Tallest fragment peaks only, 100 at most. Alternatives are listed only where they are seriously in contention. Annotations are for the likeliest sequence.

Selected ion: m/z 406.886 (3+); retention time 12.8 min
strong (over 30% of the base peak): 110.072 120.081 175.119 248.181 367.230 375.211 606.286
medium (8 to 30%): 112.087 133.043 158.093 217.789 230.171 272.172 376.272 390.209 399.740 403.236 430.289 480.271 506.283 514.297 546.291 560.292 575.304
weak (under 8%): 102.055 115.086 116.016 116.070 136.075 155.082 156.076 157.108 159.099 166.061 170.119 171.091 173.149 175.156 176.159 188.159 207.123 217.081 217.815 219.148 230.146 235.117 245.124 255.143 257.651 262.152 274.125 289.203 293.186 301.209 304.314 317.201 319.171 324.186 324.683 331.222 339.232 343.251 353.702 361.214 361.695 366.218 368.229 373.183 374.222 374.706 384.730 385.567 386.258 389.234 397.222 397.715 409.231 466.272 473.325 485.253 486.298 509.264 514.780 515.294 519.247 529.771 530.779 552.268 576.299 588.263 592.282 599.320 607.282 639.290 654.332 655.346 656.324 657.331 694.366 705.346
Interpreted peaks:
y(1): 175.119
y(2): 262.152
y(3): 319.171
y(4): 390.209
y(5): 519.247
y(6): 606.286
y(7): 705.346
b(1): 367.230
b(2): 514.297
b(2)^2: 257.651
y(1)-H2O: 157.108
y(1)-NH3: 158.093
y(2)-NH3: 245.124
y(4)-NH3: 373.183
y(6)-H2O: 588.263
a(1): 339.232
a(2): 486.298
imm. E: 102.055
imm. H: 110.072
imm. R-NH3: 112.087
imm. F: 120.081
intact tag: 230.171
Match: (+229.16)-HFVSEAGSR (99%)
Chemical formula: C50[13C]4H84N15[15N]O16
Cleavages seen: 8 of 8
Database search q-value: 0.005
Neutral mass: 1217.636 Da
Cleavage: one end was not made by the enzyme
Residues the ladder does not order: none

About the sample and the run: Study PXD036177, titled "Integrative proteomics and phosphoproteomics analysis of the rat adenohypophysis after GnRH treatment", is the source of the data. The sample is from Rattus norvegicus. Conditions of this sample: material: adenohypophysis; multiplexed conditions: negative control and GnRH (gonadorelin) treated. enzyme=trypsin. Instrument used: Q Exactive HF. Fragmentation used: HCD.